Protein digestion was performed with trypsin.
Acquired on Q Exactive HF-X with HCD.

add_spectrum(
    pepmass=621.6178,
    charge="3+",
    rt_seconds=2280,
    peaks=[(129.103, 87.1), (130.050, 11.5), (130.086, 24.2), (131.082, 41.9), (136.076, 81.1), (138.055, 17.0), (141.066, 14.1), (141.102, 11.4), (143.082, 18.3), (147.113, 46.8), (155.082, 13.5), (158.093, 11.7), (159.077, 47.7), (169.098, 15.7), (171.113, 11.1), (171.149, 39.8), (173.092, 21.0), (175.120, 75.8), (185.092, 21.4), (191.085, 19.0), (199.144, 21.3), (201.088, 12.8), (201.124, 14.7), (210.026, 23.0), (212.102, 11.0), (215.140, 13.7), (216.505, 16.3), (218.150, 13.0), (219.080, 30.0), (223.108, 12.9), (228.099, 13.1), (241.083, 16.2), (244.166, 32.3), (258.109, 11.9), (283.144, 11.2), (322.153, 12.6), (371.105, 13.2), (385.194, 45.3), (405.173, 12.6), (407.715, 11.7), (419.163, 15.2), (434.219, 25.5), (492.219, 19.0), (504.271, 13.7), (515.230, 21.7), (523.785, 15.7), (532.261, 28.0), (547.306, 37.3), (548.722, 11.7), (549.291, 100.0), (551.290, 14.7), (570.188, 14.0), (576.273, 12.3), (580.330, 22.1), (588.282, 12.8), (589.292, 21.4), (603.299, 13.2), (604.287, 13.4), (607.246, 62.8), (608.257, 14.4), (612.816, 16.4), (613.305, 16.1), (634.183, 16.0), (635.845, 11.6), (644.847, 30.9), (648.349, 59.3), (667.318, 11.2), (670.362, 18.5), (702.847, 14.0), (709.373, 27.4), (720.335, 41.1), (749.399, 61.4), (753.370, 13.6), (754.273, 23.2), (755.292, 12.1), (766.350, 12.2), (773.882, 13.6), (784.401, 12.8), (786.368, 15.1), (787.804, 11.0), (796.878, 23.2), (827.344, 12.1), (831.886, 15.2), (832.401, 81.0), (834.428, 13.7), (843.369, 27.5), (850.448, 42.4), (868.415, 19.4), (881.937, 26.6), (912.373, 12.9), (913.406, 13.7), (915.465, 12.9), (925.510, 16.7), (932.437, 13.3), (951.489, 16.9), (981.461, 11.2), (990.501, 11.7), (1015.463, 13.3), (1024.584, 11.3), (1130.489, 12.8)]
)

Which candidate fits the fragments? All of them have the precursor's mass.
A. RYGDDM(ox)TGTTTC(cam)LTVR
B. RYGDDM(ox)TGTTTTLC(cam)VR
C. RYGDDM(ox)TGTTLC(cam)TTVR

Which one? B, RYGDDM(ox)TGTTTTLC(cam)VR. Matched b and y ion counts: 9 for A, 11 for B and 7 for C.

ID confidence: 99%
What each peak is: 136.076 is imm. Y, 158.093 is y1-17, 175.120 is y1, 419.163 is b7-18^2, 434.219 is y3, 492.219 is b4, 515.230 is y14^3, 547.306 is y4, 548.722 is b10-18^2, 607.246 is b5, 608.257 is b11^2, 648.349 is y5, 749.399 is y6, 754.273 is b6, 850.448 is y7, 951.489 is y8, 990.501 is y9-18